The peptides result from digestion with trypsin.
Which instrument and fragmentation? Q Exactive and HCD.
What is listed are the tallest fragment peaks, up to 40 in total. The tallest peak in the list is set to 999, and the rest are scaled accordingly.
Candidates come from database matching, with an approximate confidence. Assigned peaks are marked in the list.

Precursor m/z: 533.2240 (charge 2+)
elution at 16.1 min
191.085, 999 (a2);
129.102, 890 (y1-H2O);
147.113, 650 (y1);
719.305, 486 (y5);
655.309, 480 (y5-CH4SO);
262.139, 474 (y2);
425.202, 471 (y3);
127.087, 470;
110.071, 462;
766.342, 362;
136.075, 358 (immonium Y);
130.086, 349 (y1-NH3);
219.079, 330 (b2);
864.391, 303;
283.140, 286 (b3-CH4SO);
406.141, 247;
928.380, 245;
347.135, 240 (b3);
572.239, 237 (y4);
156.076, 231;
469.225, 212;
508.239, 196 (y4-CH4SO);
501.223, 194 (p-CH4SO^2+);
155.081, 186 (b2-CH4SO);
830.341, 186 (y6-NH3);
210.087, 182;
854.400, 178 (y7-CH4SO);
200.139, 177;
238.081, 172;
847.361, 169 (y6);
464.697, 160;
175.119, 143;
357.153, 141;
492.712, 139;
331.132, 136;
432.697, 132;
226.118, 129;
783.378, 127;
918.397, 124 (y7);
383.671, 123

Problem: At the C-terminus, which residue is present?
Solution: Lysine, written K.

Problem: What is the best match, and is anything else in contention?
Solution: M[+15.9949]AQFM[+15.9949]YDK (confident, 99%)

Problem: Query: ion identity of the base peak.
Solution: Ion a2 is the peak at m/z 191.085: the first 2 residues (MA), charge 1+, minus CO.

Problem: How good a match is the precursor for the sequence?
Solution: Using the theoretical m/z of 533.2226, one obtains an error of +2.6 ppm.